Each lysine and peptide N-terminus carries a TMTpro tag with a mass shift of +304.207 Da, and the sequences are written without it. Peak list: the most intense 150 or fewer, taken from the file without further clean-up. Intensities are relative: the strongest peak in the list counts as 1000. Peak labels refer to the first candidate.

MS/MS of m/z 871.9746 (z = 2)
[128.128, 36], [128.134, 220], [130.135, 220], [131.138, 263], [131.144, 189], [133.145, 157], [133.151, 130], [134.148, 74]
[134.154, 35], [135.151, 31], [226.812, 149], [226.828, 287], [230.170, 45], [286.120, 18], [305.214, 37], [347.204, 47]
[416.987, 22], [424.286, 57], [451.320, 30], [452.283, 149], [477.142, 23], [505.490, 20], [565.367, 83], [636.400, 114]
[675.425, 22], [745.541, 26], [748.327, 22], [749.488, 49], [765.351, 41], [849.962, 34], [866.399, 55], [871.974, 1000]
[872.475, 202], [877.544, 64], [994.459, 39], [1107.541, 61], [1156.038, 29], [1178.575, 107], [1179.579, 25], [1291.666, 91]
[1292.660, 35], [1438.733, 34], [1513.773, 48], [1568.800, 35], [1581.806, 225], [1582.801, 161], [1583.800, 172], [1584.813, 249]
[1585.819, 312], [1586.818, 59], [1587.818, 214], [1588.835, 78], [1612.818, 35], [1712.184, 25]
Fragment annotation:
| m/z | ion |
|---|---|
| 871.974 | p^2 |
| 131.138 | reporter ion |
| 128.134 | reporter ion |
| 130.135 | reporter ion |
| 872.475 | p^2 M+1 |
| 131.144 | reporter ion |
| 133.145 | reporter ion |
| 452.283 | b1 |
| 133.151 | reporter ion |
| 636.400 | b3 |
| 1178.575 | y11 |
| 1291.666 | y12 |
| 565.367 | b2 |
| 134.148 | reporter ion |
| 877.544 | b5 |
| 1107.541 | y10 |
| 424.286 | a1 |
| 866.399 | y8 |
| 749.488 | b4 |
| 347.204 | y3 |
| 765.351 | y7 |
| 994.459 | y9 |
| 305.214 | cleaved tag |
| 128.128 | reporter ion |
| 1292.660 | y12 M+1 |
| 1568.800 | b12 |
| 134.154 | reporter ion |
| 135.151 | reporter ion |
| 1179.579 | y11 M+1 |
| 748.327 | y7-NH3 |
Peptide: FLALQTMGTETAR
Match probability: 99%
Mods: only the fixed ones
Molecular formula: C70[13C]7H128N18[15N]2O23S
Monoisotopic mass: 1741.9357 Da
Precursor mass error: -0.6 ppm
Backbone bonds with an ion: 8 of 12
Order not fixed by the main ion series: M7-E10, T11-A12

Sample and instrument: The proteins had been digested by trypsin. Acquisition instrument: Orbitrap Fusion Lumos.